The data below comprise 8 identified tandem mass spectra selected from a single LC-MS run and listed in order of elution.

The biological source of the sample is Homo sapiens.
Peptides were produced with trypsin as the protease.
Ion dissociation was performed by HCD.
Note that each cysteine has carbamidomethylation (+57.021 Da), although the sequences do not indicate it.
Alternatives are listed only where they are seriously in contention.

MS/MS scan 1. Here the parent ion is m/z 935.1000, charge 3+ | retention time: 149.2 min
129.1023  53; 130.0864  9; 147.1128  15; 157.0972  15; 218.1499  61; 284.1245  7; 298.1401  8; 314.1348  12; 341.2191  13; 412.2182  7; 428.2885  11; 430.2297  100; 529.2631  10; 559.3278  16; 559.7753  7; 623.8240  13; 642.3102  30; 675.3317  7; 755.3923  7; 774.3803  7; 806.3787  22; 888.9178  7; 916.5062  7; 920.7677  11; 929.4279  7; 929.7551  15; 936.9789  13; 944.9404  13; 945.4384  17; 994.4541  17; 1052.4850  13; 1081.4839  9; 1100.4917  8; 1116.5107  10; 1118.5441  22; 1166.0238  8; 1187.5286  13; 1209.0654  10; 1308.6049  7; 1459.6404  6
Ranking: {"(+43.01)-IDDPTDSKPEDWDKPEHIPDPDAK": "99%"}
Species: Homo sapiens; Observed mass: 2802.278 Da
Peaks accounted for:
a1+: 129.1023
y1-NH3+: 130.0864
y1+: 147.1128
b1+: 157.0972
y2+: 218.1499
int. PDA: 284.1245
int. DPT: 314.1348
y4-H2O+: 412.2182
y4+: 430.2297
int. PTDSK: 529.2631
y10++: 559.7753
y11++: 623.8240
y6+: 642.3102
y7+: 755.3923
y13++: 774.3803
y21+++: 806.3787
parent-NH3+++: 929.4279
parent-NH3+++ M+1: 929.7551
y16++: 944.9404
y16++ M+1: 945.4384
b9-H2O+: 994.4541
b18++: 1081.4839
y10+: 1118.5441
b20++: 1187.5286
y21++: 1209.0654

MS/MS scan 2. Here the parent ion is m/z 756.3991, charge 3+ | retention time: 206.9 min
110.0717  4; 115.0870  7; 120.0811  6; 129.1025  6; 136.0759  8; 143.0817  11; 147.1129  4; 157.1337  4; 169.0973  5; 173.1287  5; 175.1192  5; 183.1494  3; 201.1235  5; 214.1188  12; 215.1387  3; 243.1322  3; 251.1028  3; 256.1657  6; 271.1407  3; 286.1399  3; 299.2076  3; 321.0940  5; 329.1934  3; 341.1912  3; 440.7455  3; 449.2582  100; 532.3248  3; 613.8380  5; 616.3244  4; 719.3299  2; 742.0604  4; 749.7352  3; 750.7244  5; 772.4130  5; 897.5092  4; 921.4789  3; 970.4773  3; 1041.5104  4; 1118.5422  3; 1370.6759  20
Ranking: {"(+43.01)-VLMATNRPDTLDPALMRPGR": "90%"}
Species: Homo sapiens; Observed mass: 2266.175 Da
Peaks accounted for:
a1+: 115.0870
b1+: 143.0817
int. PA: 169.0973
y1+: 175.1192
int. TL: 215.1387
b2+: 256.1657
y3+: 329.1934
y8-NH3++: 440.7455
y8++: 449.2582
y11++: 613.8380
parent-NH3+++: 750.7244
y8+: 897.5092
b9+: 1041.5104
b12+: 1370.6759

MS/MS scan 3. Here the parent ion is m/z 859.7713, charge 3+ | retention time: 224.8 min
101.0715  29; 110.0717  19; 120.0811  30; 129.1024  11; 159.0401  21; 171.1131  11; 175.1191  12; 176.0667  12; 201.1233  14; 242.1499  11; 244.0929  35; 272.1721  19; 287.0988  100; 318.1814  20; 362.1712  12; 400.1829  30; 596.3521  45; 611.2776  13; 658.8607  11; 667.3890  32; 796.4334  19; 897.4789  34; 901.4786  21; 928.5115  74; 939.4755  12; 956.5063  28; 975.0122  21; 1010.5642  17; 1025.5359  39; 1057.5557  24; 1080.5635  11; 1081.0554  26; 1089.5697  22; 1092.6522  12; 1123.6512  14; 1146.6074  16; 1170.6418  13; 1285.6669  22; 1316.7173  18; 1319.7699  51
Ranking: {"(+43.01)-DQLQTFSEEHPVLLTEAPLNPR": "99%"}
Species: Homo sapiens; Observed mass: 2576.292 Da
Peaks accounted for:
Imm-Q: 101.0715
Imm-H: 110.0717
Imm-F: 120.0811
b1+: 159.0401
y1+: 175.1191
int. QL: 242.1499
y2+: 272.1721
b2+: 287.0988
b3+: 400.1829
y5+: 596.3521
b5-H2O+: 611.2776
y6+: 667.3890
y7+: 796.4334
y8+: 897.4789
y16++: 901.4786
y17++: 975.0122
y9+: 1010.5642
y18++: 1025.5359
y19-H2O++: 1080.5635
y19-NH3++: 1081.0554
y19++: 1089.5697
y10+: 1123.6512
y12+: 1319.7699

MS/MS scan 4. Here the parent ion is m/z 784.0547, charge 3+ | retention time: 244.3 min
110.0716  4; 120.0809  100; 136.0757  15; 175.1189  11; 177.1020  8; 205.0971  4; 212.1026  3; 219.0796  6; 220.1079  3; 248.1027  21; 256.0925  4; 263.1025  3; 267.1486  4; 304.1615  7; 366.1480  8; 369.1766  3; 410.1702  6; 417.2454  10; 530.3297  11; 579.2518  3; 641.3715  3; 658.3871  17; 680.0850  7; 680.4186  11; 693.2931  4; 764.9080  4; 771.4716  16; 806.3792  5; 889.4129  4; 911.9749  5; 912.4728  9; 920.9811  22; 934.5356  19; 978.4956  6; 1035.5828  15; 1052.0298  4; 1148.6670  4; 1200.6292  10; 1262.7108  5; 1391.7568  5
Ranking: {"(+43.01)-GFFDPNTHENLTYLQLLER": "99%"}
Observed mass: 2349.142 Da
Peaks accounted for:
Imm-H: 110.0716
Imm-F: 120.0809
Imm-Y: 136.0757
y1+: 175.1189
int. PN: 212.1026
a2+: 220.1079
b2+: 248.1027
int. FD: 263.1025
y2+: 304.1615
int. FFD: 410.1702
y3+: 417.2454
y4+: 530.3297
int. PNTHE: 579.2518
y5+: 658.3871
int. PNTHEN: 693.2931
y12++: 764.9080
y6+: 771.4716
y15-H2O++: 911.9749
y15-NH3++: 912.4728
y15++: 920.9811
y7+: 934.5356
y16++: 978.4956
y8+: 1035.5828
y17++: 1052.0298
y9+: 1148.6670
y10+: 1262.7108
y11+: 1391.7568

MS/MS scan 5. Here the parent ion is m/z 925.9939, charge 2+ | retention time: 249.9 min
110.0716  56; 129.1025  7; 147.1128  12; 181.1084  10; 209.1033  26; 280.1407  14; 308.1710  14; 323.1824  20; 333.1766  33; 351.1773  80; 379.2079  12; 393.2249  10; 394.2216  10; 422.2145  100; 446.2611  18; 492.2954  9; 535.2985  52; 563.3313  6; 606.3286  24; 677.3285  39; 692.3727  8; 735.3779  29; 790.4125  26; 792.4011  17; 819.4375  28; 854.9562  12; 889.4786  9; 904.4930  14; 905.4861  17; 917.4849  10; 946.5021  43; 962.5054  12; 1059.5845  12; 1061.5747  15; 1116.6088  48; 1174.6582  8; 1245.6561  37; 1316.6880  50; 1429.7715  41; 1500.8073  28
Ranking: {"(+43.01)-VAHALAEGLGVIACIGEK": "99%"}
Species: Homo sapiens; Observed mass: 1849.973 Da
Peaks accounted for:
Imm-H: 110.0716
y1-H2O+: 129.1025
y1+: 147.1128
int. AH-CO: 181.1084
int. AH: 209.1033
int. AHA: 280.1407
a3+: 323.1824
y3+: 333.1766
b3+: 351.1773
int. AHAL: 393.2249
a4+: 394.2216
b4+: 422.2145
y4+: 446.2611
b5+: 535.2985
y6+: 677.3285
b7+: 735.3779
y7+: 790.4125
b8+: 792.4011
y16++: 819.4375
y17++: 854.9562
y8+: 889.4786
b9+: 905.4861
parent-NH3++: 917.4849
y9+: 946.5021
b10+: 962.5054
y10+: 1059.5845
b11+: 1061.5747
y11+: 1116.6088
b12+: 1174.6582
y12+: 1245.6561
y13+: 1316.6880
y14+: 1429.7715
y15+: 1500.8073

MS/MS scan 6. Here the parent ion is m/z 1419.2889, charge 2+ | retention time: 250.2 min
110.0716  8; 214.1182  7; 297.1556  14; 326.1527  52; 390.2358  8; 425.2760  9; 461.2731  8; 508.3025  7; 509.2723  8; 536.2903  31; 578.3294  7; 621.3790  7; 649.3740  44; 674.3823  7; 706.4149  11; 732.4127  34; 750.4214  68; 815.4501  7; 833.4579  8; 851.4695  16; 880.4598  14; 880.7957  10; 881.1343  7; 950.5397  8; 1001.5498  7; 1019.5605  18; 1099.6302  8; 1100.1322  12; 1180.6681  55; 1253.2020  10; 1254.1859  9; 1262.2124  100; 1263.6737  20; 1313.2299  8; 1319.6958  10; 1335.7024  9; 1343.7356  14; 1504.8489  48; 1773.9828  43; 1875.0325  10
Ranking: {"(+43.01)-AVTPPMPLLTPATPGGLPPAAAVAAAAATAK": "90%"}
Species: Homo sapiens; Observed mass: 2836.563 Da
Peaks accounted for:
b2+: 214.1182
b3-H2O+: 297.1556
int. PPM: 326.1527
y4+: 390.2358
int. PLLT: 425.2760
y5+: 461.2731
b5+: 509.2723
int. PPMPL: 536.2903
int. PPMPLL: 649.3740
y8+: 674.3823
y25++: 1099.6302
y25++ M+1: 1100.1322
y14+: 1180.6681
y28-H2O++: 1253.2020
y28++: 1262.2124
y18+: 1504.8489
y21+: 1773.9828
y22+: 1875.0325

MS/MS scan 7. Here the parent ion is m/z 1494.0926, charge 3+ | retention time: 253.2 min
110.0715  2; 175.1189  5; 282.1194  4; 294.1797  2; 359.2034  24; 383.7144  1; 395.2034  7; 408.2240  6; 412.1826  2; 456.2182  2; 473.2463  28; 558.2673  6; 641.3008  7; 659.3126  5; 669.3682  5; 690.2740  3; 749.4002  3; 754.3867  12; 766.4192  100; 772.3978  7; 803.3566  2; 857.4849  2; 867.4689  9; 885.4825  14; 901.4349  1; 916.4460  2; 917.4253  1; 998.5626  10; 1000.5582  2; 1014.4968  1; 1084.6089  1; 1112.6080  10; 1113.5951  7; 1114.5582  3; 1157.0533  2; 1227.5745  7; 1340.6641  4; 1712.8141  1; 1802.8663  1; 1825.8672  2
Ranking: {"(+43.01)-THLYTLILNPDNSFEILVDQSVVNSGNLLNDMTPPVNPSR": "90%"}
Species: Homo sapiens; Observed mass: 4479.256 Da
Peaks accounted for:
Imm-H: 110.0715
y1+: 175.1189
b2+: 282.1194
int. PPV: 294.1797
y3+: 359.2034
y7++: 383.7144
b3+: 395.2034
int. PPVN: 408.2240
y4-NH3+: 456.2182
y4+: 473.2463
b4+: 558.2673
b5-H2O+: 641.3008
b5+: 659.3126
y6+: 669.3682
int. PDNSFE: 690.2740
y7-NH3+: 749.4002
b6-H2O+: 754.3867
y7+: 766.4192
b6+: 772.3978
a7+: 857.4849
y8+: 867.4689
b7+: 885.4825
b15++: 901.4349
b8+: 998.5626
a9+: 1084.6089
b9+: 1112.6080
y11+: 1227.5745
y12+: 1340.6641

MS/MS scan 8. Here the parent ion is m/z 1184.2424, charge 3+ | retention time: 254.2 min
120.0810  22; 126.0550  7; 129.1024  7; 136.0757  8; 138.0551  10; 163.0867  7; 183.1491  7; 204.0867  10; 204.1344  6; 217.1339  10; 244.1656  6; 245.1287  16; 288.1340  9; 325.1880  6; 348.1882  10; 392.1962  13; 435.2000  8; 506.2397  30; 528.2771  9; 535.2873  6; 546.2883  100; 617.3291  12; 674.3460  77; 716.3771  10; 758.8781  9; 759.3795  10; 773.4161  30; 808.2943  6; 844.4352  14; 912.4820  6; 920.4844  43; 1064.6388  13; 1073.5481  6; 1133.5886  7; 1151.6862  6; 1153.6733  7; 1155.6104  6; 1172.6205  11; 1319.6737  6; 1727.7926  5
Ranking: {"(+43.01)-FPFFNPIQTQVFNTVYNSDDNVFVGAPTGSGK": "90%"}
Species: Homo sapiens; Observed mass: 3549.705 Da
Peaks accounted for:
Imm-F: 120.0810
y1-H2O+: 129.1024
Imm-Y: 136.0757
a1+: 163.0867
y2+: 204.1344
int. PF-CO: 217.1339
int. PF: 245.1287
b2+: 288.1340
int. NPI: 325.1880
y4+: 348.1882
int. PFF: 392.1962
b3+: 435.2000
int. PFFN: 506.2397
y6-H2O+: 528.2771
y6+: 546.2883
y7+: 617.3291
y8+: 674.3460
int. PFFNPI: 716.3771
y9+: 773.4161
y10+: 920.4844
y12+: 1133.5886
y17+: 1727.7926